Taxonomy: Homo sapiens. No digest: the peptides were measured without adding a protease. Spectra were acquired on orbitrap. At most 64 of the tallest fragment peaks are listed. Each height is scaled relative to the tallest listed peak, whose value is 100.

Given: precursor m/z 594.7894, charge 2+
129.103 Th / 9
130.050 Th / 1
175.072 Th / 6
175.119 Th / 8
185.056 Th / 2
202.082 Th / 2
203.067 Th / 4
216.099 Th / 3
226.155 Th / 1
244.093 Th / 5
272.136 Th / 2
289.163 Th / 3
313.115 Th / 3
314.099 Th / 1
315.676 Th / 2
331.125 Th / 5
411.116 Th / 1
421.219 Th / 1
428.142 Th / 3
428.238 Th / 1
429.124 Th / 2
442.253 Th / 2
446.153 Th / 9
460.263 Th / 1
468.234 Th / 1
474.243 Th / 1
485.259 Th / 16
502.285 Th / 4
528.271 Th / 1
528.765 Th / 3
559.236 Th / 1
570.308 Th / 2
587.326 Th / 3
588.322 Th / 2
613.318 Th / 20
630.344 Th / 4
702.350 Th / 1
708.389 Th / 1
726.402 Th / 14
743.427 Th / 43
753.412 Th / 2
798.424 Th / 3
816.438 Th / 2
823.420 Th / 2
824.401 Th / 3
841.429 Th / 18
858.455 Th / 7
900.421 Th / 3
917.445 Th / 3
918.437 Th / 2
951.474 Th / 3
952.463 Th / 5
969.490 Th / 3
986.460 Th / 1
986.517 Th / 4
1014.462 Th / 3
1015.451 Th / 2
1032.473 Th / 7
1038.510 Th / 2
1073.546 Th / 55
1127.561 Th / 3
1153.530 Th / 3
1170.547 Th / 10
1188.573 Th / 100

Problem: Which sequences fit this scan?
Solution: DSQDIQGRNR (prob. 0.99)

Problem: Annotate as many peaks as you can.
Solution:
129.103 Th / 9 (none)
130.050 Th / 1 (none)
175.072 Th / 6 (a2)
175.119 Th / 8 (y1)
185.056 Th / 2 (b2-H2O)
202.082 Th / 2 (none)
203.067 Th / 4 (b2)
216.099 Th / 3 (internal-SQ)
226.155 Th / 1 (none)
244.093 Th / 5 (internal-QD)
272.136 Th / 2 (y2-NH3)
289.163 Th / 3 (y2)
313.115 Th / 3 (b3-H2O)
314.099 Th / 1 (b3-NH3)
315.676 Th / 2 (y5²⁺)
331.125 Th / 5 (b3)
411.116 Th / 1 (none)
421.219 Th / 1 (y7-NH3²⁺)
428.142 Th / 3 (b4-H2O)
428.238 Th / 1 (y3-NH3)
429.124 Th / 2 (b4-NH3)
442.253 Th / 2 (none)
446.153 Th / 9 (b4)
460.263 Th / 1 (none)
468.234 Th / 1 (none)
474.243 Th / 1 (none)
485.259 Th / 16 (y4-NH3)
502.285 Th / 4 (y4)
528.271 Th / 1 (y9-H2O²⁺)
528.765 Th / 3 (y9-NH3²⁺)
559.236 Th / 1 (b5)
570.308 Th / 2 (none)
587.326 Th / 3 (none)
588.322 Th / 2 (none)
613.318 Th / 20 (y5-NH3)
630.344 Th / 4 (y5)
702.350 Th / 1 (none)
708.389 Th / 1 (none)
726.402 Th / 14 (y6-NH3)
743.427 Th / 43 (y6)
753.412 Th / 2 (none)
798.424 Th / 3 (none)
816.438 Th / 2 (none)
823.420 Th / 2 (none)
824.401 Th / 3 (none)
841.429 Th / 18 (y7-NH3)
858.455 Th / 7 (y7)
900.421 Th / 3 (b8)
917.445 Th / 3 (none)
918.437 Th / 2 (none)
951.474 Th / 3 (none)
952.463 Th / 5 (none)
969.490 Th / 3 (y8-NH3)
986.460 Th / 1 (a9)
986.517 Th / 4 (y8)
1014.462 Th / 3 (b9)
1015.451 Th / 2 (none)
1032.473 Th / 7 (none)
1038.510 Th / 2 (none)
1073.546 Th / 55 (y9)
1127.561 Th / 3 (none)
1153.530 Th / 3 (none)
1170.547 Th / 10 (none)
1188.573 Th / 100 (precursor)

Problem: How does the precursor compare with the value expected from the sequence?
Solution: The theoretical value, m/z 594.7894, yields a relative error of -0.1 ppm.